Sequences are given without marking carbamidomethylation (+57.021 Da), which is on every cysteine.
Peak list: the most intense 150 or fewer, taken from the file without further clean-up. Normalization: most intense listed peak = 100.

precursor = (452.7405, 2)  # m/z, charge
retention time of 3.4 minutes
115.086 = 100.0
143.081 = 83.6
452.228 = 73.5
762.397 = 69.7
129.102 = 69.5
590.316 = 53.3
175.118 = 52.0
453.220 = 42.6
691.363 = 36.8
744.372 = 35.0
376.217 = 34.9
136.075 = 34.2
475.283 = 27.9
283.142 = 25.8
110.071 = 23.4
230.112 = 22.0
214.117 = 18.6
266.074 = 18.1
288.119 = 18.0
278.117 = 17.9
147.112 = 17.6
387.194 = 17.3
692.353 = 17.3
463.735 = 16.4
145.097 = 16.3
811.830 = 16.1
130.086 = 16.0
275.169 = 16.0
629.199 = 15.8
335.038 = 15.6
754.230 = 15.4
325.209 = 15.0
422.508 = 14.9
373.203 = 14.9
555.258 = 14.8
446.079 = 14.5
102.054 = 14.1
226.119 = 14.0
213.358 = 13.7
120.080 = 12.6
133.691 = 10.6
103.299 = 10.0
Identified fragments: 147.11 -> y1, 275.17 -> y2, 376.22 -> y3, 475.28 -> y4, 590.32 -> y5, 691.36 -> y6, 762.40 -> y7, 143.08 -> b2, 214.12 -> b3, 129.10 -> y1-H2O, 130.09 -> y1-NH3, 744.37 -> y7-H2O, 115.09 -> a2, 230.11 -> internal TQ, 288.12 -> internal ATD
Sequence: AAATDVTQK 0.99
Modifications: none
Calculated monoisotopic mass: 903.4662 Da
Precursor mass error: +0.3 ppm
Explained intensity: 52%
Bond coverage: 7 of 8
Precursor neutral mass: 903.466 Da

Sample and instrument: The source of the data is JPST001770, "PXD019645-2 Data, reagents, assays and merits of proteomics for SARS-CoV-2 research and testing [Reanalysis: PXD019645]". Cell line proteomes, deep-scale with peptide fractionation; LC-MS/MS on an Orbitrap Fusion Lumos; reanalysed with MaxQuant. The protease used was trypsin. Which instrument? Orbitrap Fusion Lumos.